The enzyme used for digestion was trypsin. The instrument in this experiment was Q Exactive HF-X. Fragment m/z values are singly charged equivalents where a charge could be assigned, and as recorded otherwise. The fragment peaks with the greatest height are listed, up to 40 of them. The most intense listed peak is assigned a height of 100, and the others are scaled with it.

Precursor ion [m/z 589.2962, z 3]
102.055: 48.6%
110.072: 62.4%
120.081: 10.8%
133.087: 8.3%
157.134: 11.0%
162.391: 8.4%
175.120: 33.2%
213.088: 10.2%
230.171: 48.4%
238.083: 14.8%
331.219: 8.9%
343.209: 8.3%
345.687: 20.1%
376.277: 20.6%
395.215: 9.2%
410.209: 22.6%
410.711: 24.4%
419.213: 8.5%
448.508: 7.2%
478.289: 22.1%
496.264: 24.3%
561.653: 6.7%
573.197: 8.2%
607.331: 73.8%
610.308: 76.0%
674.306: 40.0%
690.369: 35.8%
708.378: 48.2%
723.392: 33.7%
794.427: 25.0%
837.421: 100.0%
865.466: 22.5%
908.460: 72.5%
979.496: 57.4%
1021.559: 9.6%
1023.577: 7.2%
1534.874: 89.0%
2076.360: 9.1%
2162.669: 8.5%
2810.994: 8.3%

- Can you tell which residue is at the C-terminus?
  R (arginine).

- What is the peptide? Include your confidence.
  [TMT6plex]-TFETEAALNTHM[Oxidation]R (firm, 99%)

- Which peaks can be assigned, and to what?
  imm(E) at 102.055; imm(H) at 110.072; imm(F) at 120.081; y1+ at 175.120; intact tag at 230.171; b1+ at 331.219; y3-CH4SO+ at 395.215; b2+ at 478.289; y4-CH4SO+ at 496.264; b3+ at 607.331; y5-CH4SO+ at 610.308; y5+ at 674.306; b4-H2O+ at 690.369; b4+ at 708.378; y6-CH4SO+ at 723.392; y7-CH4SO+ at 794.427; b5+ at 837.421; y8-CH4SO+ at 865.466; b6+ at 908.460; b7+ at 979.496

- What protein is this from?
  Zinc finger protein 532 (ZNF532, Q9HCE3), residues 1272 to 1284.

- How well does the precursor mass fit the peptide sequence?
  The m/z should be 589.2962 in theory, so the error is 0.0 ppm.

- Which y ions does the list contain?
  y1 and y5.

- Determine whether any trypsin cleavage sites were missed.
  No site was missed.